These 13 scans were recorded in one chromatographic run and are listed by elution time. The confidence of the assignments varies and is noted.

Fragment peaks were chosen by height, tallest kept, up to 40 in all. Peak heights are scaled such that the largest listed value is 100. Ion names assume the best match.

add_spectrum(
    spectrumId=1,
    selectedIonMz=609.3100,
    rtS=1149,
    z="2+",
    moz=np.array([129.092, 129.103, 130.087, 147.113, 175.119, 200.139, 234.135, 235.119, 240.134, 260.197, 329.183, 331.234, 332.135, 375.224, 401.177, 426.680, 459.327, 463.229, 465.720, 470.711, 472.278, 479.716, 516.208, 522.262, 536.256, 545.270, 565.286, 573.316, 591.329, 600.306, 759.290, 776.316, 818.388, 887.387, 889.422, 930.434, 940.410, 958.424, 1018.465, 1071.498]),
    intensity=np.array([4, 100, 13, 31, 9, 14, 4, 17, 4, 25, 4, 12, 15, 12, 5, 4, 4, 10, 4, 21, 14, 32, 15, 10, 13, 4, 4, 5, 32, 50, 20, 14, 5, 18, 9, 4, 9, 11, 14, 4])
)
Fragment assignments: 147.113: y1 +K, 260.197: y2 +L, 331.234: y3 +A, 459.327: y4 +K, 401.177: b3 +(ac)-RSD, 516.208: b4 +D, 759.290: b6 +NE, 887.387: b7 +K, 958.424: b8 +A, 479.716: b8^2, 1071.498: b9 +L, 536.256: b9^2, 129.103: y1-H2O, 130.087: y1-NH3, 940.410: b8-H2O, 470.711: b8-H2O^2, 930.434: a8, 600.306: parent-H2O^2, 200.139: KA internal, 329.183: EKA internal
Ranking:
1. (ac)-RSDDNEKALK [0.80]

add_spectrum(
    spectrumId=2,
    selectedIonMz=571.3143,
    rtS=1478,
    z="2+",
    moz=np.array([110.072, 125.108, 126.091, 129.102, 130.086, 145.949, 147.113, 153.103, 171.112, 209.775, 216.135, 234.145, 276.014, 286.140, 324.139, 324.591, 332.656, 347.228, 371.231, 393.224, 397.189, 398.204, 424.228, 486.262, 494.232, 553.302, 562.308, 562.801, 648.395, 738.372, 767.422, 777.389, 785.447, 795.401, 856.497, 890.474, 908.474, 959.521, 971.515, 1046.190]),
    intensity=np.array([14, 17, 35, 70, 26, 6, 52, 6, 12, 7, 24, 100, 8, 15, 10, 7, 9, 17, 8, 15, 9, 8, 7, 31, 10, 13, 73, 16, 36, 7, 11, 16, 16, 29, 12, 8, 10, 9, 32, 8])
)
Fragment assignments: 147.113: y1 +K, 234.145: y2 +S, 347.228: y3 +L, 648.395: y6 +STL, 785.447: y7 +H, 393.224: y7^2, 856.497: y8 +A, 971.515: y9 +D, 486.262: y9^2, 171.112: b1 +(ac)-K, 286.140: b2 +D, 494.232: b4 +AH, 795.401: b7 +STL, 398.204: b7^2, 908.474: b8 +L, 129.102: y1-H2O, 130.086: y1-NH3, 216.135: y2-H2O, 332.656: b6-H2O^2, 777.389: b7-H2O, 890.474: b8-H2O, 562.308: parent-H2O^2, 562.801: parent-NH3^2, 110.072: immonium H
Ranking:
1. (ac)-KDAHSTLLSK [0.90]
Matched intensity: 80%
Bond coverage: 7 of 9
From protein: Protein NipSnap homolog 1 (NIPSNAP1, Q9BPW8)
Protein positions: 56-65
Order not shown by the fragments: S5-L7

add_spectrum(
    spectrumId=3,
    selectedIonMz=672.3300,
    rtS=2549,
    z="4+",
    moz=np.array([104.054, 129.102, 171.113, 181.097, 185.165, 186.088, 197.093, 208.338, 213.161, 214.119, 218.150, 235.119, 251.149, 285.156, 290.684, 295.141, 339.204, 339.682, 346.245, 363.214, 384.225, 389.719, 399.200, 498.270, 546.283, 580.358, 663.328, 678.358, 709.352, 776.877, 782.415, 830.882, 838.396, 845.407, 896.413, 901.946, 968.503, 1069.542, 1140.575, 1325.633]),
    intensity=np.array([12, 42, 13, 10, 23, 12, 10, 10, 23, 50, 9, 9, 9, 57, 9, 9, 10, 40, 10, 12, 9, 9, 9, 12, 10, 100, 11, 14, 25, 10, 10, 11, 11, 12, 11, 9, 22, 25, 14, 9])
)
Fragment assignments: 218.150: y2 +AK, 346.245: y3 +K, 580.358: y5 +PH, 290.684: y5^2, 782.415: y7 +SD, 968.503: y8 +W, 1069.542: y9 +T, 1140.575: y10 +A, 663.328: y12^2 +GQ, 830.882: y15^2 +TSM(ox), 896.413: y16^2 +M, 214.119: b2 +VN, 285.156: b3 +A, 384.225: b4 +V, 498.270: b5 +N, 129.102: y1-H2O, 339.682: y6-NH3^2, 197.093: b2-NH3, 678.358: b7-H2O, 171.113: AV internal, 186.088: NA internal, 235.119: PH internal, 363.214: PHK internal, 399.200: NAVN internal, 104.054: immonium M
Ranking:
1. VNAVNPTVVMTSM(ox)GQATWSDPHKAK selected as M+1 [0.70]
2. VNAVNPTVVM(ox)TSMGQATWSDPHKAK selected as M+1 [0.25]
From protein: L-xylulose reductase (DCXR, Q7Z4W1)
Protein positions: 174-198

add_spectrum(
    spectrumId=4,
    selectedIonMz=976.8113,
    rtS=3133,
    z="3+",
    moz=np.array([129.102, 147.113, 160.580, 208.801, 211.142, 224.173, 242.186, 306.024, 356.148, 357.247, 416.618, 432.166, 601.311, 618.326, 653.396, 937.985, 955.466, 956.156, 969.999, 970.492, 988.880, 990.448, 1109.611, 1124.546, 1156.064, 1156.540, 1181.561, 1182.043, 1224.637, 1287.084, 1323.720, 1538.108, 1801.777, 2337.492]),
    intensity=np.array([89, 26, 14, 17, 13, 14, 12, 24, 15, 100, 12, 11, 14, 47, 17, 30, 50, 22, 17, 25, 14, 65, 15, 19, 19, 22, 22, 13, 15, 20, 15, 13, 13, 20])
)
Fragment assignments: 147.113: y1 +K, 357.247: y3 +PL, 653.396: y6 +PAQ, 1109.611: y9 +NWR, 1224.637: y10 +D, 1323.720: y11 +V, 969.999: y16^2, 1156.064: y20^2, 1287.084: y22^2 +FN(deam), 242.186: b2 +KL, 618.326: b5 +NFN(deam), 990.448: b9, 129.102: y1-H2O, 937.985: y16-CH4SO^2, 224.173: b2-H2O, 1801.777: b16-H2O, 211.142: PL internal
Ranking:
1. KLNFN(deam)GEGEPEELM(ox)VDNWRPAQPLK [0.85]
Matched intensity: 62%
Bond coverage: 10 of 24
From protein: Carbonic anhydrase 2 (CA2, P00918)
Protein positions: 227-251
Order not shown by the fragments: K1-L2, F4-N5, G6-E9, P10-M14, N17-R19, P20-Q22, P23-L24

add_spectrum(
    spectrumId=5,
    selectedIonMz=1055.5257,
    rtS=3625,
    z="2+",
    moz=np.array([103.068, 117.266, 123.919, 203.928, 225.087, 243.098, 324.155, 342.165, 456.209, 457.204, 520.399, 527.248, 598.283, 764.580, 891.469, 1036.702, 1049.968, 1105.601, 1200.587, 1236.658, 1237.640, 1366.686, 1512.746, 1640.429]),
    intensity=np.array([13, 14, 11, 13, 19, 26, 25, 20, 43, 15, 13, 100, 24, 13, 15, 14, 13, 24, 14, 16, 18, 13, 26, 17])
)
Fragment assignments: 891.469: y8, 1105.601: y10 +TL, 1236.658: y11 +M, 1512.746: y13 +FE, 243.098: b2 +(+26)-ES, 342.165: b3 +V, 456.209: b4 +N, 527.248: b5 +A, 598.283: b6 +A, 225.087: b2-H2O, 324.155: b3-H2O
Ranking:
1. (+26)-ESVNAAFEMTLTEGSKLEK [0.40]

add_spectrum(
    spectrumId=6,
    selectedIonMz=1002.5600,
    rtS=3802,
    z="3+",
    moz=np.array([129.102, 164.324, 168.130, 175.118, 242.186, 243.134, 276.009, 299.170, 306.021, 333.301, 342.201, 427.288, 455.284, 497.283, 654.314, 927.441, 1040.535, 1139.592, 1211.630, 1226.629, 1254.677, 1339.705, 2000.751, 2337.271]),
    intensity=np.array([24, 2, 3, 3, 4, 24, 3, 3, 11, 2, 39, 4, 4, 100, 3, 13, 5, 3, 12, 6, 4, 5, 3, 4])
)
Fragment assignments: 175.118: y1 +R, 497.283: y4 +PPQ, 927.441: y8, 1040.535: y9 +I, 1139.592: y10 +V, 1226.629: y11 +S, 1339.705: y12 +L, 1211.630: y23^2, 243.134: b2 +IE, 342.201: b3 +V, 455.284: b4 +I, 1254.677: b24^2, 427.288: a4, 242.186: IK internal
Ranking:
1. IEVIKPGDLGVDLTSKLSVISVEDPPQR selected as M+1 [0.90]
Matched intensity: 80%
Bond coverage: 11 of 27
From protein: Electron transfer flavoprotein subunit beta (ETFB, P38117)
Protein positions: 206-233
Order not shown by the fragments: I1-E2, P6-K16, S21-D24, P25-Q27

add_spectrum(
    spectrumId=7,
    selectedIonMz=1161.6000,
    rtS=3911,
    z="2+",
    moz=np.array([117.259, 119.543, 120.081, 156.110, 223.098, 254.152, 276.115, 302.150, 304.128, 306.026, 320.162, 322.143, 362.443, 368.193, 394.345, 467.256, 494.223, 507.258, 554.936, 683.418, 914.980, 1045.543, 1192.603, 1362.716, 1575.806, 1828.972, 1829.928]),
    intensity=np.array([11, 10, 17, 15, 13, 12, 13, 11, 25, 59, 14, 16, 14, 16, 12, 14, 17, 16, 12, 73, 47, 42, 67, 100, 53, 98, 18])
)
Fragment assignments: 683.418: y7, 1045.543: y10 +C(pam)ST, 1192.603: y11 +F, 1362.716: y13 +GL, 1828.972: y18, 914.980: y18^2, 322.143: b3 +SSF, 494.223: b5 +AT, 304.128: b3-H2O, 254.152: PGV internal, 302.150: FAT-H2O internal, 320.162: FAT internal, 368.193: PGVN internal, 467.256: PGVNV internal, 120.081: immonium F
Ranking:
1. SSFATPGVNVGLFC(pam)STPGVALAR [0.40]

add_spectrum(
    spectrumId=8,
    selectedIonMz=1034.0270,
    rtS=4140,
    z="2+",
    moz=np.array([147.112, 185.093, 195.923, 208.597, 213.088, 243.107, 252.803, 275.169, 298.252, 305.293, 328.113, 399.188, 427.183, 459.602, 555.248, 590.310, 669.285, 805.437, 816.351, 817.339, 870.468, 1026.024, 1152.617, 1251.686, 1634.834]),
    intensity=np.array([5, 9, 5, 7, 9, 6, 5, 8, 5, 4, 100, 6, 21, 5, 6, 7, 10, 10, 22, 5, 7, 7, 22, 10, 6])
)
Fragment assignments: 147.112: y1 +K, 275.169: y2 +Q, 590.310: y5 +DSI, 805.437: y7 +SK, 1152.617: y10 +SFI, 1251.686: y11 +V, 870.468: y15^2, 213.088: b2 +(+26)-DA, 328.113: b3 +D, 427.183: b4 +V, 555.248: b5 +Q, 669.285: b6 +N, 816.351: b7 +F, 185.093: a2, 399.188: a4, 243.107: QN internal
Ranking:
1. (+26)-DADVQNFVSFISKDSIQK [0.90]
Matched intensity: 84%
Bond coverage: 11 of 17
From protein: Enoyl-CoA delta isomerase 1, mitochondrial (ECI1, P42126)
Protein positions: 271-288
Order not shown by the fragments: D1-A2, S9-I11, S12-K13, D14-I16

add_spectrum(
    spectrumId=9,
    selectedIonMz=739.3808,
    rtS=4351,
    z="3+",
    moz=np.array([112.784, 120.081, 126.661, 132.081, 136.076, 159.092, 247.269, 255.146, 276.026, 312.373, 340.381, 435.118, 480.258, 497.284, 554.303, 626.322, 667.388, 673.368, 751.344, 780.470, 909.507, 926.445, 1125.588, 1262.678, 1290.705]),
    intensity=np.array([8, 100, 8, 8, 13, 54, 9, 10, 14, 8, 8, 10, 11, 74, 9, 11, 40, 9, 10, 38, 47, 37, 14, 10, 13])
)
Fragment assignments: 497.284: y4, 626.322: y5 +E, 926.445: y7 +WN, 554.303: b4, 667.388: b5 +L, 780.470: b6 +L, 909.507: b7 +E, 255.146: y2-NH3, 480.258: y4-NH3, 1125.588: b9-H2O, 120.081: immonium F, 159.092: immonium W
Ranking:
1. (ac)-RNQLLLEFSFWNEPQPR [0.30]

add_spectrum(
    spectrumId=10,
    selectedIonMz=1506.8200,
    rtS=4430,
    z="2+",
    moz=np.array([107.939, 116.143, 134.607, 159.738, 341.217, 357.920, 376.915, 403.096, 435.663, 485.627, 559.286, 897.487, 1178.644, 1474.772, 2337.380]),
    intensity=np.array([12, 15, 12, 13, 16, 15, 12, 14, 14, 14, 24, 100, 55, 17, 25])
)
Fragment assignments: 559.286: y5, 897.487: y8 +PIQ, 1178.644: y11 +PAL, 1474.772: y14 +PAQ, 341.217: b3 +IIN
Ranking:
1. IINLGPVMLISEEQPAQPALPIQPEGTR selected as M+1 [0.55]

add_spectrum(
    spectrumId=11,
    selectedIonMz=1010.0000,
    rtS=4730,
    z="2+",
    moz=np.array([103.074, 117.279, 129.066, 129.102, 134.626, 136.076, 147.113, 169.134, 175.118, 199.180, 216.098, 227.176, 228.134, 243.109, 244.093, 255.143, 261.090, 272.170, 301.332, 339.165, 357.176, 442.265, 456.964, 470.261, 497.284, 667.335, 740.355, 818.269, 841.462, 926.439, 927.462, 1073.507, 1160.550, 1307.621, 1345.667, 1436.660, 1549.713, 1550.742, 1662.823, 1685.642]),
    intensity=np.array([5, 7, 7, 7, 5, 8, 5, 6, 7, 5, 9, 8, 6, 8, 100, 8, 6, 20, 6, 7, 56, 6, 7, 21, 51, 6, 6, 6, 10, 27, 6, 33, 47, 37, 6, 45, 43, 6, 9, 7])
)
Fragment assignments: 175.118: y1 +R, 272.170: y2 +P, 497.284: y4 +PQ, 740.355: y6 +NE, 926.439: y7 +W, 1073.507: y8 +F, 1160.550: y9 +S, 1307.621: y10 +F, 1436.660: y11 +E, 1549.713: y12 +L, 1662.823: y13 +L, 244.093: b2 +N(deam)Q, 357.176: b3 +L, 470.261: b4 +L, 255.143: y2-NH3, 339.165: b3-H2O, 841.462: b7-H2O, 216.098: a2, 442.265: a4, 199.180: LL-CO internal, 227.176: LL internal
Ranking:
1. N(deam)QLLLEFSFWNEPQPR [0.70]
2. NQ(deam)LLLEFSFWNEPQPR [0.25]
From protein: Protein NipSnap homolog 1 (NIPSNAP1, Q9BPW8)
Protein positions: 164-179

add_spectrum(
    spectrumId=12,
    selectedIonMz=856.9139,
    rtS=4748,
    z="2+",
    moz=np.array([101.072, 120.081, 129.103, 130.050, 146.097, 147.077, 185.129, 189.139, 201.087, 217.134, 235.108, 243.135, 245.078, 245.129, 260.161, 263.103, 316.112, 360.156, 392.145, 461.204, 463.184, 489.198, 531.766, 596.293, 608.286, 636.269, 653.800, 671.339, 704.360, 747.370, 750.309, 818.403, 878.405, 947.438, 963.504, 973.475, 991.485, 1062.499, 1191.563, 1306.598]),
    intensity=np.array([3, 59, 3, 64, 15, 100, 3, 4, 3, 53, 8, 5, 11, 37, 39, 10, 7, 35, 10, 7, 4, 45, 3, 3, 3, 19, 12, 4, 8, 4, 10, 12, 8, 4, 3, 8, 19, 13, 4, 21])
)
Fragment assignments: 147.077: y1 +Q, 260.161: y2 +L, 245.129: b2 +(+26)-FA, 360.156: b3 +D, 489.198: b4 +E, 636.269: b5 +F, 750.309: b6 +N, 878.405: b7 +K, 991.485: b8 +L, 531.766: b9^2 +A, 1191.563: b10 +E, 596.293: b10^2, 1306.598: b11 +D, 653.800: b11^2, 130.050: y1-NH3, 243.135: y2-NH3, 973.475: b8-H2O, 146.097: a1, 217.134: a2, 461.204: a4, 185.129: LA internal, 201.087: AE internal, 235.108: DF-CO internal, 245.078: DE internal, 263.103: DF internal, 316.112: ADE internal, 392.145: DEF internal, 463.184: ADEF internal, 101.072: immonium Q, 120.081: immonium F
Ranking:
1. (+26)-FADEFNKLAEDFLQ [0.90]
Matched intensity: 92%
Bond coverage: 12 of 13
From protein: Serine hydrolase BPHL (BPHL, Q86WA6)
Protein positions: 278-291
Order not shown by the fragments: F1-A2

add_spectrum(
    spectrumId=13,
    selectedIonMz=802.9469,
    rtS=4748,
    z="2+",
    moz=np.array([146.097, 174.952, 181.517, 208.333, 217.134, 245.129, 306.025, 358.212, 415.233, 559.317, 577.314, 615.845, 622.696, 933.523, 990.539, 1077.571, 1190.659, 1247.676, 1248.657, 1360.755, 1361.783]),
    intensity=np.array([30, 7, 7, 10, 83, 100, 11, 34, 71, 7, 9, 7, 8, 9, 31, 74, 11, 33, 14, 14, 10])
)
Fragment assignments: 577.314: y5, 933.523: y9, 990.539: y10 +G, 1077.571: y11 +S, 1190.659: y12 +L, 1247.676: y13 +G, 1360.755: y14 +L, 245.129: b2 +(+26)-FA, 358.212: b3 +L, 415.233: b4 +G, 146.097: a1, 217.134: a2
Ranking:
1. (+26)-FALGLSGGSLVSMLAR [0.40]

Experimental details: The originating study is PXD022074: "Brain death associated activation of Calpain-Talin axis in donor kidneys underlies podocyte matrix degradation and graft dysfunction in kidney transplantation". Species of origin: Homo sapiens. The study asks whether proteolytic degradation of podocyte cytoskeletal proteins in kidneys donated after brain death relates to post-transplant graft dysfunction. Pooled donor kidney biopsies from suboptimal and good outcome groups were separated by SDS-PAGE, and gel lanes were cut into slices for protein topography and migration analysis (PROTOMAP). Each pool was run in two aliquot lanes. The sample: run type: fraction series; material: kidney cortex biopsy, pooled; fraction: gel slice 18. Cleavage enzyme: trypsin. Measurements were performed with Q Exactive HF as the instrument.